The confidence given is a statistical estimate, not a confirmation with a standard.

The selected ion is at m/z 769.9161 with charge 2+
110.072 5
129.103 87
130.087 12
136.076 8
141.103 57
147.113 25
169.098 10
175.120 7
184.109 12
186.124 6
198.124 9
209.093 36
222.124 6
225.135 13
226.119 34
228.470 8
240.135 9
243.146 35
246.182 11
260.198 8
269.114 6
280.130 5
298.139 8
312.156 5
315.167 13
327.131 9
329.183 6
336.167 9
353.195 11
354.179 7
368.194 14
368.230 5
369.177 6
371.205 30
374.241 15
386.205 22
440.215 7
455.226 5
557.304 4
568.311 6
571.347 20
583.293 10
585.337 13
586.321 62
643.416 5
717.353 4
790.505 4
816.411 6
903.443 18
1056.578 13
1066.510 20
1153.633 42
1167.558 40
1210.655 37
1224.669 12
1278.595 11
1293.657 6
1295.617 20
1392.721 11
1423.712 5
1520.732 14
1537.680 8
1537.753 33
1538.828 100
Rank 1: K(cam)EAPPMEKPEVVK - 55% / KE(cam)APPMEKPEVVK - 10% / (cam)-KEAPPMEKPEVVK - 5%
Precursor neutral mass: 1537.818 Da
Peak assignments (first sequence): y1 = 147.113, y2 = 246.182, y5 = 571.347, y9 = 1056.578, y10 = 1153.633, y11 = 1224.669, b2 = 315.167, b3 = 386.205, b11 = 1293.657, b12 = 1392.721, y1-H2O = 129.103, y1-NH3 = 130.087, y10-H2O 2+ = 568.311, b2-NH3 = 298.139, b3-H2O = 368.194, b3-NH3 = 369.177, p = 1538.828, internal-PPMEK = 583.293

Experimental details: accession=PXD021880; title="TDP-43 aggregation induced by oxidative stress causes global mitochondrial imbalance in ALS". Taxonomy: Mus musculus. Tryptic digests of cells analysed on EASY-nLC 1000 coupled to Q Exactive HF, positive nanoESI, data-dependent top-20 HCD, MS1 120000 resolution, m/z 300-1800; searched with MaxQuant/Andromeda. Digestion protease: trypsin. What were the spectra measured on? Q Exactive HF. Fragment peaks have been charge-reduced to 1+ wherever their charge could be determined.